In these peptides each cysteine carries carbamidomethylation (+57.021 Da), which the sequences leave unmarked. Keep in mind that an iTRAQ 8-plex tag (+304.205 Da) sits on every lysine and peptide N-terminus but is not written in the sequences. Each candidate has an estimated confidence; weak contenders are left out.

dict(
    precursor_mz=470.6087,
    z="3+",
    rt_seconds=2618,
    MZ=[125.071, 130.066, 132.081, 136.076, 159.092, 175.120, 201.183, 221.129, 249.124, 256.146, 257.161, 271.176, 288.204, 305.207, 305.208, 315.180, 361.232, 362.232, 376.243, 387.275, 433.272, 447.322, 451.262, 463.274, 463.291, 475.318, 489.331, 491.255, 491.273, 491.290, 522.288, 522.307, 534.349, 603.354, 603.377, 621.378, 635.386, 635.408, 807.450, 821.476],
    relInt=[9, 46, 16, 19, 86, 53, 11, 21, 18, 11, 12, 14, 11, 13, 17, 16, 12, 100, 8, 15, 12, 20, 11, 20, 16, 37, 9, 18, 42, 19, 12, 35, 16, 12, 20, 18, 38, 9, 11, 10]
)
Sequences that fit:
  GLQWVAYIR - 0.99
Modifications: only the fixed ones | Neutral mass: 1408.804 Da | Order not shown by the fragments: none
Fragment ions:
136.076	imm Y
159.092	imm W
175.120	y1
271.176	y2-NH3
288.204	y2
362.232	b1
447.322	a2
451.262	y3
475.318	b2
522.307	y4
603.377	b3
621.378	y5
807.450	y6

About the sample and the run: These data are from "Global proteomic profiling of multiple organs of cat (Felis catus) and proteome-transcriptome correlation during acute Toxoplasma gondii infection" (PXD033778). The sample analysed here came from Felis catus. Recorded for this sample: time: 7 days post-infection. Proteins were subjected to digestion with trypsin. Acquired on TripleTOF 5600.